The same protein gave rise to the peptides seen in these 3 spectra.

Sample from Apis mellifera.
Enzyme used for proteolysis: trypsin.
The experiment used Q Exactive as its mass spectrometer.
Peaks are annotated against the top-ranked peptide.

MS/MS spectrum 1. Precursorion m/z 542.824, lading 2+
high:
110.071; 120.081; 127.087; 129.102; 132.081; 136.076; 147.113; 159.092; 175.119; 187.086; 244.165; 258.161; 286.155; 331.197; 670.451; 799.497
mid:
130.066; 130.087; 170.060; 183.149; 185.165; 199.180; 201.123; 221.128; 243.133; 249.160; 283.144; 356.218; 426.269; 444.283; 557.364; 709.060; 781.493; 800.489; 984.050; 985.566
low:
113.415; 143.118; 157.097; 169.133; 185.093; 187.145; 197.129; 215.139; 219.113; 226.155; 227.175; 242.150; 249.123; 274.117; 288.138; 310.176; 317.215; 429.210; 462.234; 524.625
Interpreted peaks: y(1) +K (147.11), y(2) +P (244.17), y(3) +S (331.20), y(4) +L (444.28), y(5) +L (557.36), y(6) +L (670.45), y(7) +E (799.50), y(8) +W (985.57), b(2) +VW (286.16), y(1)-H2O (129.10), y(1)-NH3 (130.09), y(2)-H2O (226.16), y(4)-H2O (426.27), y(7)-H2O (781.49), a(2) (258.16), internal SP-CO (157.10), internal SP (185.09), internal LL-CO (199.18), internal LS (201.12), internal EL-CO (215.14), internal LL (227.18), internal EL (243.13), internal ELL (356.22), internal WEL (429.21), imm. W (159.09)
Peptide: VWELLLSPK - 0.99

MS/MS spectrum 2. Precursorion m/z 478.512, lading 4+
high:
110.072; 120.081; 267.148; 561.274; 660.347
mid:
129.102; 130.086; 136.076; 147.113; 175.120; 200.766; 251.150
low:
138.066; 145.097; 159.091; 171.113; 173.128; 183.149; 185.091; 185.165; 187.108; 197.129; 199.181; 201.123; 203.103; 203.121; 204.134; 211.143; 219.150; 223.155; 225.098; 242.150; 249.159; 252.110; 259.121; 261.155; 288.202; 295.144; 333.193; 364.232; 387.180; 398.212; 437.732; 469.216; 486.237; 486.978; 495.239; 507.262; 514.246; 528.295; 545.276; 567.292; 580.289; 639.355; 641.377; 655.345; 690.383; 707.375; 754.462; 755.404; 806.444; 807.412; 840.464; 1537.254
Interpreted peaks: y(1) +K (147.11), y(2) +N (261.16), y(3) +H (398.21), y(5) +LQ (639.36), b(2) +HL (251.15), b(3) +L (364.23), b(9)++ (495.24), b(11)++ +VA (580.29), y(1)-H2O (129.10), y(1)-NH3 (130.09), y(7)-NH3 (806.44), b(9)-H2O++ (486.24), a(2) (223.16), imm. H (110.07)
Peptide: HLLASQDHSVALLQHNK - 0.99

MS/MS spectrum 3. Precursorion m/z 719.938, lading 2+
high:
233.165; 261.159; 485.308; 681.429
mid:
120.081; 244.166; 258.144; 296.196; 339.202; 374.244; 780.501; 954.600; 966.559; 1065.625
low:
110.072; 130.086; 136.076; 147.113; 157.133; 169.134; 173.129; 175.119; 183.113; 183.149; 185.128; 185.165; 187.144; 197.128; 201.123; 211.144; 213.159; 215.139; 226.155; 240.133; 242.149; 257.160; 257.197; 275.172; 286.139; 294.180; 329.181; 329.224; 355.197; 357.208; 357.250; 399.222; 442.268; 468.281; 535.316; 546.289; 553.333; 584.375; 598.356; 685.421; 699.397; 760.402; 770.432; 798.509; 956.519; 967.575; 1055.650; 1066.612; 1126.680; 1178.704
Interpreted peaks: y(1) +K (147.11), y(2) +Q (275.17), y(4) +PI (485.31), y(5) +V (584.38), y(6) +P (681.43), y(7) +V (780.50), y(9) +GE (966.56), y(10) +V (1065.63), y(11) +L (1178.70), b(2) +IF (261.16), b(3) +L (374.24), y(1)-NH3 (130.09), y(2)-H2O (257.16), y(2)-NH3 (258.14), y(4)-NH3 (468.28), a(2) (233.17), internal VP-CO (169.13), internal PI-CO (183.15), internal LV-CO (185.17), internal VP (197.13), internal PI (211.14), internal LV (213.16), internal IQ (242.15), internal VGE (286.14), internal PVP (294.18), internal VPV (296.20), internal PIQ (339.20), internal LVGE (399.22), imm. F (120.08)
Peptide: IFLVGEVPVPIQK - 0.99
Likely also present: VTIATGVITNILPK [z=2] - b(2) (201.12), y(2) (244.17), y(3) (357.25), y(6) (685.42), y(7) (798.51), y(9) (954.60), y(10) (1055.65), y(11) (1126.68)

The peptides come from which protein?
ER membrane protein complex subunit 1 (LOC552077, A0A7M7LMY1).

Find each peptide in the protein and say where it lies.
IFLVGEVPVPIQK (300-312), HLLASQDHSVALLQHNK (387-403), VWELLLSPK (661-669).

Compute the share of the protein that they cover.
A total of 39 of 956 residues (4%).